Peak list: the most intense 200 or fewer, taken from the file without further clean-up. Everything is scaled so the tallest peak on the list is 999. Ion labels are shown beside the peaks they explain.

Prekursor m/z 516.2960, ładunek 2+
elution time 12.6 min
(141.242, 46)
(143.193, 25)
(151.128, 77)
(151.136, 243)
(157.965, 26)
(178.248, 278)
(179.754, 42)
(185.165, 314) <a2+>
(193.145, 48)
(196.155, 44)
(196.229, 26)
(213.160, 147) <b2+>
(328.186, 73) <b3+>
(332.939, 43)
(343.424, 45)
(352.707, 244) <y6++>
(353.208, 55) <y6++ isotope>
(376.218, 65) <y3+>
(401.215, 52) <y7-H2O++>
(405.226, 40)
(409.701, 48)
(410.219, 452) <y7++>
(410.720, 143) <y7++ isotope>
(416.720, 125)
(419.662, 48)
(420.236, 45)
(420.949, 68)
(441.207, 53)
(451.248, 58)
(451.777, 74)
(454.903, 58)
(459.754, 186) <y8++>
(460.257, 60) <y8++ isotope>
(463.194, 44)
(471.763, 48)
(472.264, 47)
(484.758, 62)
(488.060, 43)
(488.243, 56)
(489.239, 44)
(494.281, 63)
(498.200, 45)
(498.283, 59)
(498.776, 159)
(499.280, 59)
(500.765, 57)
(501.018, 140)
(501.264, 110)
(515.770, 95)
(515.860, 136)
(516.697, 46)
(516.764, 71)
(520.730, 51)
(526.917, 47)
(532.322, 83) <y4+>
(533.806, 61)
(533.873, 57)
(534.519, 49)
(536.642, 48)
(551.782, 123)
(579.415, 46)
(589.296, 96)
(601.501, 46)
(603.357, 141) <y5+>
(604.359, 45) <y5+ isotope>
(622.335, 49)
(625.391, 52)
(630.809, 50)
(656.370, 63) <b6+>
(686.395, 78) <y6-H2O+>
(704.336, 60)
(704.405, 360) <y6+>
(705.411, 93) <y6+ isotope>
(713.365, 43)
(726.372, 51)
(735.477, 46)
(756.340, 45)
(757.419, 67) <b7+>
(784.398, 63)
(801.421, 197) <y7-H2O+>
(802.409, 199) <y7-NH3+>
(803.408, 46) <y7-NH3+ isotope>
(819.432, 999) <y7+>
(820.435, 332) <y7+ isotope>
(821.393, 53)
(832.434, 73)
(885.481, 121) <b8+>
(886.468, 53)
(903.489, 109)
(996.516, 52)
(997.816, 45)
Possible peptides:
1. LVDTARTQK 0.99
Error: +0.3 ppm | Explained intensity: 51% | Bond coverage: 8 of 8 | Source protein: Eukaryotic translation initiation factor 3 subunit D (EIF3D, O15371) | Location: 82-90 | Species: Homo sapiens

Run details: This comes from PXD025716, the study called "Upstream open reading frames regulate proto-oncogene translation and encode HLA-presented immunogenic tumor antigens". The analysed material came from Homo sapiens. Enzyme: none (no digestion step). Fragmented using CID.